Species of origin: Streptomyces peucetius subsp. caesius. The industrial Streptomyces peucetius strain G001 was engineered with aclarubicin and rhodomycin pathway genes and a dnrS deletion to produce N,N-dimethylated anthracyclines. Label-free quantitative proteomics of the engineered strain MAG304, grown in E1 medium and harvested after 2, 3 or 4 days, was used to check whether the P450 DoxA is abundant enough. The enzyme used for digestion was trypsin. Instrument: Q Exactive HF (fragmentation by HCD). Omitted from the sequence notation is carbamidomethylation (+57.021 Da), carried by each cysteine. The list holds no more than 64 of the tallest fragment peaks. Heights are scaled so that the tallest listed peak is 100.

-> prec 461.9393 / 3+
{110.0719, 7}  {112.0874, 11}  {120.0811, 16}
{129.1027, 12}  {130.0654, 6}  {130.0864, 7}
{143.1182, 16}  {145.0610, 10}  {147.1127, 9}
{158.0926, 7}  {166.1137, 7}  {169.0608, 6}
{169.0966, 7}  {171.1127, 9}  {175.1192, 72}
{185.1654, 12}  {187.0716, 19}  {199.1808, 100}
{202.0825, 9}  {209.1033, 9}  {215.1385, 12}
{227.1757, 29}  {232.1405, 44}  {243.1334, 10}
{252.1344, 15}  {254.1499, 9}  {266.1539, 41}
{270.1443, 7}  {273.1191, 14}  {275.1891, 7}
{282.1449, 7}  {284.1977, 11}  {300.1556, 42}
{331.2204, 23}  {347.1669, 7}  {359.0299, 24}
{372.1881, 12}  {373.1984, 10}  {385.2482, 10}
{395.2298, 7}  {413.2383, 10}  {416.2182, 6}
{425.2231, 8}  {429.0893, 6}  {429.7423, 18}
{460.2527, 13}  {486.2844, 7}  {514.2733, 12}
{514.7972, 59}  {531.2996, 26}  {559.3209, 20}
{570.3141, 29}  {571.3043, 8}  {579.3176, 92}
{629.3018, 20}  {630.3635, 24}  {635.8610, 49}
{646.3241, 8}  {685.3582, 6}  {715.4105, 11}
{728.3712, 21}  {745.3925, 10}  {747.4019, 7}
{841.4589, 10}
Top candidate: ILEGLLVDAERR [0.99]
Mods: none; Molecular formula: C60H106N18O19; Calculated mass: 1382.7882 Da; Matched intensity: 69%; Bond coverage: 10 of 11; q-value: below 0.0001; From protein: Pup--protein ligase (pafA, A0ABY6I4L8); Species: Streptomyces peucetius; Stretches of unproven order: A9-E10
Peak annotations: 175.1192 [y1]; 331.2204 [y2]; 166.1137 [y2^2]; 531.2996 [y4]; 266.1539 [y4^2]; 646.3241 [y5]; 745.3925 [y6]; 373.1984 [y6^2]; 429.7423 [y7^2]; 486.2844 [y8^2]; 514.7972 [y9^2]; 579.3176 [y10^2]; 635.8610 [y11^2]; 227.1757 [b2]; 413.2383 [b4]; 158.0926 [y1-NH3]; 514.2733 [y4-NH3]; 629.3018 [y5-NH3]; 728.3712 [y6-NH3]; 841.4589 [y7-NH3]; 570.3141 [y10-H2O^2]; 395.2298 [b4-H2O]; 199.1808 [a2]; 143.1182 [internal GL-CO]; 169.0608 [internal EG-H2O]; 171.1127 [internal GL]; 187.0716 [internal EG]; 215.1385 [internal LE-CO]; 243.1334 [internal LE]; 282.1449 [internal LEG-H2O]; 284.1977 [internal GLL]; 300.1556 [internal LEG]; 112.0874 [R-NH3 immonium]